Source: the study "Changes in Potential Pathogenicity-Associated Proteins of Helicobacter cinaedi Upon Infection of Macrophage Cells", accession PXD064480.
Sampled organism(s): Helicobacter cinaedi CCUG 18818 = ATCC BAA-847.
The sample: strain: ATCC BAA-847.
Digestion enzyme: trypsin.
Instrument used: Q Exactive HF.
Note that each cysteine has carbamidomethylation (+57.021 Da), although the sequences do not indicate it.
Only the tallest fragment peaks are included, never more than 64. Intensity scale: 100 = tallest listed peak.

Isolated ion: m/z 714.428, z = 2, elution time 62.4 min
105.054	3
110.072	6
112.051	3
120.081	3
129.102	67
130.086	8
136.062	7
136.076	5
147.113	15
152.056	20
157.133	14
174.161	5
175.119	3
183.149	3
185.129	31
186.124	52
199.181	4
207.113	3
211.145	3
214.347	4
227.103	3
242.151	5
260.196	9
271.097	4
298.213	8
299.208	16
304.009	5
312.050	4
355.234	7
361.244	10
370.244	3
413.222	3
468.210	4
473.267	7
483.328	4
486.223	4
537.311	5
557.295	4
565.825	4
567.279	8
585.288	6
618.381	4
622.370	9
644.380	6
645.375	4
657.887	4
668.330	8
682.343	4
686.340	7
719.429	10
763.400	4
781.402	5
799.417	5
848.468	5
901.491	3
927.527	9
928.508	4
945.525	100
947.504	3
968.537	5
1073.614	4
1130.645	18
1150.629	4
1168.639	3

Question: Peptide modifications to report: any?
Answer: No.

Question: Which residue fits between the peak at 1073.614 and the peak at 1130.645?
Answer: The gap comes to 57.031. The residue that fits is glycine (G), residue mass 57.021.

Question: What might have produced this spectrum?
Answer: {"LALGKPETGTVTLK": "secure, 99%"}

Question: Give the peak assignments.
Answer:
y1-H2O: 129.102
y1-NH3: 130.086
y1: 147.113
a2: 157.133
b2: 185.129
GK internal: 186.124
PE internal: 227.103
ALG internal: 242.151
y2: 260.196
b3: 298.213
LGK internal: 299.208
b4: 355.234
y3: 361.244
ALGK internal: 370.244
y9++: 473.267
b5: 483.328
PETGT internal: 486.223
y10++: 537.311
y11++: 565.825
PETGTV internal: 585.288
y6: 618.381
y12++: 622.370
y13++: 657.887
y7: 719.429
y8: 848.468
y9-NH3: 928.508
y9: 945.525
b10: 968.537
y10: 1073.614
y11: 1130.645

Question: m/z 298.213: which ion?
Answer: The peak at m/z 298.213 comes from b3, that is, the first 3 residues (LAL), charge 1+.